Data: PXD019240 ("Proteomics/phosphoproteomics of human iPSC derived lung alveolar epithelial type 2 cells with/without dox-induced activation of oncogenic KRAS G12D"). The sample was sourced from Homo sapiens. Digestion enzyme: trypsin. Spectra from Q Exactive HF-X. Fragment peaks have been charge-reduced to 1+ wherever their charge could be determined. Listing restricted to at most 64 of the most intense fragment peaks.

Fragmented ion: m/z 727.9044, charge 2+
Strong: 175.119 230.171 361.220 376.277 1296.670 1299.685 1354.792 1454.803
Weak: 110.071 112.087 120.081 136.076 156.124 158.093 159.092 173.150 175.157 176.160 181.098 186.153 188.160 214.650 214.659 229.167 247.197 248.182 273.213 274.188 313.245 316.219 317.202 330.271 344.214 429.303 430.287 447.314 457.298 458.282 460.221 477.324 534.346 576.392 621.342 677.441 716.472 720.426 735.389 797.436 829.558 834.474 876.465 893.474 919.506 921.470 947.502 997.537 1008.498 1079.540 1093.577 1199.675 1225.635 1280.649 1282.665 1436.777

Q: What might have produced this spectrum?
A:
- [+229.1629]-K[+100.0160]YNWSAK[+229.1629] (prob. 0.90)

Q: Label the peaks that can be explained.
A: 1454.803 (precursor+); 230.171 (cleaved tag); 376.277 (y1+); 458.282 (b1+); 534.346 (y3+); 735.389 (b3+); 447.314 (y2+); 720.426 (y4+); 997.537 (y6+); 893.474 (a4+); 921.470 (b4+); 834.474 (y5+); 1008.498 (b5+); 430.287 (a1+); 621.342 (b2+); 429.303 (y2-H2O+); 136.076 (imm. Y); 1079.540 (b6+); 159.092 (imm. W)

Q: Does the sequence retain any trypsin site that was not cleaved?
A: No.

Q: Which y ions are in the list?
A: y1, y2, y3, y4, y5 and y6.

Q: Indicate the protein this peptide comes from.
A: Large ribosomal subunit protein eL37 (RPL37, P61927), residues 46 to 52.